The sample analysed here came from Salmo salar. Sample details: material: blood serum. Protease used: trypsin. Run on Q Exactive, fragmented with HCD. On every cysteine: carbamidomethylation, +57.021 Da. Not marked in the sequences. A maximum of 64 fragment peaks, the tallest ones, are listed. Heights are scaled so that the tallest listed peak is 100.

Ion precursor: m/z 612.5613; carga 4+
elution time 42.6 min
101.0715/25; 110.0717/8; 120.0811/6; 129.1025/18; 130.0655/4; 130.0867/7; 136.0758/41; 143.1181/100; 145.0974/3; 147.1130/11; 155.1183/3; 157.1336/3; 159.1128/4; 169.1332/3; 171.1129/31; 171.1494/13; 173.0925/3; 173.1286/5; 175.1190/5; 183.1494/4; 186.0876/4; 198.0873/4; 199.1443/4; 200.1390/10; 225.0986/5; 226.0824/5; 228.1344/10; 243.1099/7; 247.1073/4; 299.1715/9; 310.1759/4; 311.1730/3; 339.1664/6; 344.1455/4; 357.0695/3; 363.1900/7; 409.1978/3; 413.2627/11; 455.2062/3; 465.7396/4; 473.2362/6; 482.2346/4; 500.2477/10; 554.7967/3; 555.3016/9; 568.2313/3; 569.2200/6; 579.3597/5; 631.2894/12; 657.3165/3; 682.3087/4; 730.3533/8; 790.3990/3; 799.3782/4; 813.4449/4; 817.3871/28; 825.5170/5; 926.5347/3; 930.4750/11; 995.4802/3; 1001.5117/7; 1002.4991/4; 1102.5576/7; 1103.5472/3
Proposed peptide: AVQNLDDIKNAYTALSVMHSEK
Match confidence: 99%
Could also be: none close
Modifications: none; Theoretical neutral mass: 2446.2162 Da; Intensity explained: 71%; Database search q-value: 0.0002; Order not shown by the fragments: A1-V2, N4-Y12, S20-E21
Explained peaks: Imm-Q (101.0715) | Imm-H (110.0717) | y1-H2O (129.1025) | y1-NH3 (130.0867) | Imm-Y (136.0758) | a2 (143.1181) | y1 (147.1130) | b2 (171.1129) | y3-H2O(2+) (173.0925) | internal-NA (186.0876) | internal-VQ-CO (200.1390) | internal-HS (225.0986) | internal-VQ (228.1344) | internal-QN (243.1099) | b3 (299.1715) | internal-LDD (344.1455) | y3 (363.1900) | y7(2+) (409.1978) | internal-SVMH (455.2062) | y8(2+) (465.7396) | y4-H2O (482.2346) | y4 (500.2477) | y5 (631.2894) | y6 (730.3533) | y7-H2O (799.3782) | y7 (817.3871) | y8 (930.4750) | y9 (1001.5117) | y10 (1102.5576)